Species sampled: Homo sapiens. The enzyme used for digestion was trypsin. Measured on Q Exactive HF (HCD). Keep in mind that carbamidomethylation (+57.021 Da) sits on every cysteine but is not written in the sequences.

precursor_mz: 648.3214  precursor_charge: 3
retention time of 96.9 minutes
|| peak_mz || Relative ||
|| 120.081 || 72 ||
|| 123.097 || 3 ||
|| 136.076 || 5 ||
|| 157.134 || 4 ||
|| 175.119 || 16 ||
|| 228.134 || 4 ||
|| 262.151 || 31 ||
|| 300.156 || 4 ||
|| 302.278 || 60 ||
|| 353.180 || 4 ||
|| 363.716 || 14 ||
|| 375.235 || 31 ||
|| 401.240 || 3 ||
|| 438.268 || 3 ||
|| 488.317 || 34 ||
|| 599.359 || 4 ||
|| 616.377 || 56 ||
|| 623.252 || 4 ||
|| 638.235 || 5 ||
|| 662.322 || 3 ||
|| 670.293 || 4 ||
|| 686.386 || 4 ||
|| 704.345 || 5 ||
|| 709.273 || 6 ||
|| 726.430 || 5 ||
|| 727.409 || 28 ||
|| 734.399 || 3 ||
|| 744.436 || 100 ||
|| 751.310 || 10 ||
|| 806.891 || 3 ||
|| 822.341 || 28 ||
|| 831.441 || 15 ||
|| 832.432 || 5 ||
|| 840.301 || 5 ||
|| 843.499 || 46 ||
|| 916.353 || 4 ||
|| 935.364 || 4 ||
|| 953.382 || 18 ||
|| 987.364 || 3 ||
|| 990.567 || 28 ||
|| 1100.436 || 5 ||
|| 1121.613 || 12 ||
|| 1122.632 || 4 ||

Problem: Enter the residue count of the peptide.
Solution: The peptide is 17 residues long.

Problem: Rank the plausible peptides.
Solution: {"LADYCAGAMFVQQLLSR": "99%"}

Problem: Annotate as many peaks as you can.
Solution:
imm F: 120.081
imm Y: 136.076
a2+: 157.134
y1+: 175.119
int. VQ: 228.134
y2+: 262.151
b3+: 300.156
y6-H2O++: 363.716
y3+: 375.235
y4+: 488.317
y5-NH3+: 599.359
y5+: 616.377
b5+: 623.252
y6-H2O+: 726.430
y6-NH3+: 727.409
y6+: 744.436
b7+: 751.310
b8+: 822.341
y7+: 843.499
b9-H2O+: 935.364
b9+: 953.382
y8+: 990.567
b10+: 1100.436
y9+: 1121.613

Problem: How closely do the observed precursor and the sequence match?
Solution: Theoretical m/z = 648.3220, thus error = -0.9 ppm.

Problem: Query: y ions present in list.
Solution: y1, y2, y3, y4, y5, y6, y7, y8 and y9.